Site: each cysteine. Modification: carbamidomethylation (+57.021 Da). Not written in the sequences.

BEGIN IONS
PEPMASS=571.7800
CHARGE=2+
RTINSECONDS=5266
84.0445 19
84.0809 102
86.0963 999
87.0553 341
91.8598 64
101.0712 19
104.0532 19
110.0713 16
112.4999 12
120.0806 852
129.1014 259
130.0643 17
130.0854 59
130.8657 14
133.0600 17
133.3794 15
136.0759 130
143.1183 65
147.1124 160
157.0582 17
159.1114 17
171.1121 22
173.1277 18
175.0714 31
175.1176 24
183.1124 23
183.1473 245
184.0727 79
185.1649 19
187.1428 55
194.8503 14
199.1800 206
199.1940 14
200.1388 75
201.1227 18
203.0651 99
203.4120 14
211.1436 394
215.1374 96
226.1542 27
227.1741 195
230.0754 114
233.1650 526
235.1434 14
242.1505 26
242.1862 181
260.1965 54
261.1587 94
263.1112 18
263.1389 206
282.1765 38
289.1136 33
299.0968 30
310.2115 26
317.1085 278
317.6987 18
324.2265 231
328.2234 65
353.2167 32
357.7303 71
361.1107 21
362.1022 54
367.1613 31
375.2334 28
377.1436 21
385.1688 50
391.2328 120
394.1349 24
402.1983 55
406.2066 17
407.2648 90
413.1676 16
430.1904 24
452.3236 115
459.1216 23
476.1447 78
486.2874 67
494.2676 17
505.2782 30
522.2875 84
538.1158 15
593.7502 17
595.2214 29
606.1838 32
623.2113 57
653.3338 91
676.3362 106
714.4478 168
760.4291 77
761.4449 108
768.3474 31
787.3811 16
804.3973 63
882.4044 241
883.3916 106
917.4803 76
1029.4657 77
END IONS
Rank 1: LFNDMDFLK
Probability: 0.99
Not ruled out: nothing close
Chemical formula: C53H79N11O15S; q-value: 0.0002; Protein match: U3 small nucleolar RNA-associated protein 10 (UTP10, P42945); Location: 182-190; Measured neutral mass: 1141.545 Da
Fragment ions: 147.1124 -> y(1); 260.1965 -> y(2); 407.2648 -> y(3); 522.2875 -> y(4); 653.3338 -> y(5); 768.3474 -> y(6); 882.4044 -> y(7); 1029.4657 -> y(8); 261.1587 -> b(2); 129.1014 -> y(1)-H2O; 130.0854 -> y(1)-NH3; 242.1862 -> y(2)-H2O; 233.1650 -> a(2); 362.1022 -> DMD internal; 377.1436 -> FND internal; 476.1447 -> NDMD internal; 84.0809 -> immonium K-NH3; 86.0963 -> immonium L/I; 87.0553 -> immonium N; 104.0532 -> immonium M; 120.0806 -> immonium F

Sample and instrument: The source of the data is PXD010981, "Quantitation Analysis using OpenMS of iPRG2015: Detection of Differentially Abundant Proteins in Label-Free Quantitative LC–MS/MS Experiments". Sample source (organism): Saccharomyces cerevisiae. Sample details: strain: S288c (ATCC 204508); material: tryptic digest of whole cells with spiked-in protein digests; spike-in mixture: sample 1. Digestion: trypsin. Instrument = Q Exactive; fragmentation = HCD.